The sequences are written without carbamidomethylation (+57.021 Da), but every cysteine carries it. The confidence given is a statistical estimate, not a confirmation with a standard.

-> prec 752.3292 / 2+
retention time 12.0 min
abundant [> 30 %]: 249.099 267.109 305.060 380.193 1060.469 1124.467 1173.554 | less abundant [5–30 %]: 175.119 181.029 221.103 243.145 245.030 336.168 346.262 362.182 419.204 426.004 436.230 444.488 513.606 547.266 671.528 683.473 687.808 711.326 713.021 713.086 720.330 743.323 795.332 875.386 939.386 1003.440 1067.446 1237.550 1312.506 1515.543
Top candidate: EHLGQGSSQEM(+15.99)ER
Match confidence: 0.75
Fragment assignments: 175.119 y(1) | 249.099 b(2)-H2O | 267.109 b(2) | 362.182 b(3)-H2O | 380.193 b(3) | 419.204 b(4)-H2O | 436.230 internal HLGQ | 547.266 b(5)-H2O | 687.808 y(12)²⁺ | 720.330 precursor-CH4SO²⁺ | 743.323 precursor-H2O²⁺ | 795.332 y(6) | 875.386 y(8)-CH4SO | 939.386 y(8) | 1003.440 y(9)-CH4SO | 1060.469 y(10)-CH4SO | 1067.446 y(9) | 1124.467 y(10) | 1173.554 y(11)-CH4SO | 1237.550 y(11) | 1312.506 b(12)-NH3

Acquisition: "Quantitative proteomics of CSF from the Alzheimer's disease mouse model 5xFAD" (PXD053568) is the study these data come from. organism=Mus musculus. Sample details: material: cerebrospinal fluid. Proteins were subjected to digestion with trypsin. The peptide ions were fragmented by HCD; the mass spectrometer was Q Exactive HF.